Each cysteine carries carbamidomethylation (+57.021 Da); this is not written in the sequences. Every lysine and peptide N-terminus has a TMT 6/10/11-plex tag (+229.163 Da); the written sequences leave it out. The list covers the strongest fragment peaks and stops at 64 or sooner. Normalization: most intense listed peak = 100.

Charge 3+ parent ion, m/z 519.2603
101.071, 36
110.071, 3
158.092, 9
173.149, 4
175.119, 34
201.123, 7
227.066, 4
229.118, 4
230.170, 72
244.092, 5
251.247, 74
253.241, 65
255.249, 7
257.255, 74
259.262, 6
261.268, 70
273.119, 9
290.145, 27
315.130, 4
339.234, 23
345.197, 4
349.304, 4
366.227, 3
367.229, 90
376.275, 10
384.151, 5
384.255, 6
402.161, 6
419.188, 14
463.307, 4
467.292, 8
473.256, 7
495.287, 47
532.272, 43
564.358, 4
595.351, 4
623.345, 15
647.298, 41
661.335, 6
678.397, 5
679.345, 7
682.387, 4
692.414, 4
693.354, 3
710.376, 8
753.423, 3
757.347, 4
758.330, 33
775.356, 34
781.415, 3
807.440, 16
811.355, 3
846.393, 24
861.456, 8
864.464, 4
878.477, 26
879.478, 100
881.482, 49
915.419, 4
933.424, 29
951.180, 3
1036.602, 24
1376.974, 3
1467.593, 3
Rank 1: HQQSAQDLEDR
Reliability: very high
Runners-up: none
Modifications: only the fixed ones | Elemental formula: C60[13C]4H103N20[15N]O24 | Intensity explained: 51% | Cleavages seen: 10 of 10 | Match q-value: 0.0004 | Source protein: LTD domain-containing protein (MGAL_10B025541, A0A8B6BUK4) | Location: 314-324 | Organism: Mytilus galloprovincialis | Precursor neutral mass: 1554.759 Da
Fragment assignments: imm(Q) (101.071) | imm(H) (110.071) | y1-NH3 (158.092) | y1 (175.119) | int(DL-CO) (201.123) | int(DL) (229.118) | tag ion (230.170) | int(QD) (244.092) | y2-NH3 (273.119) | y2 (290.145) | int(AQD) (315.130) | a1 (339.234) | b1 (367.229) | y3-NH3 (402.161) | y3 (419.188) | a2 (467.292) | b2 (495.287) | y4 (532.272) | a3 (595.351) | b3 (623.345) | y5 (647.298) | a4 (682.387) | b4-NH3 (693.354) | b4 (710.376) | a5 (753.423) | y6-H2O (757.347) | y6-NH3 (758.330) | y6 (775.356) | b5 (781.415) | y7 (846.393) | y8-H2O (915.419) | y8 (933.424)

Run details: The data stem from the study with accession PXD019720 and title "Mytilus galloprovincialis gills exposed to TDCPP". Sample organism: Mytilus galloprovincialis. Recorded for this sample: run type: fraction series; material: gills; mixed conditions: control, solvent control (acetone) and TDCPP 10 µg/L at 7 and 28 days; extract: high pH reversed-phase peptide fraction; fraction: fraction 3. The enzyme used for digestion was trypsin. The peptides were measured on LTQ Orbitrap Elite.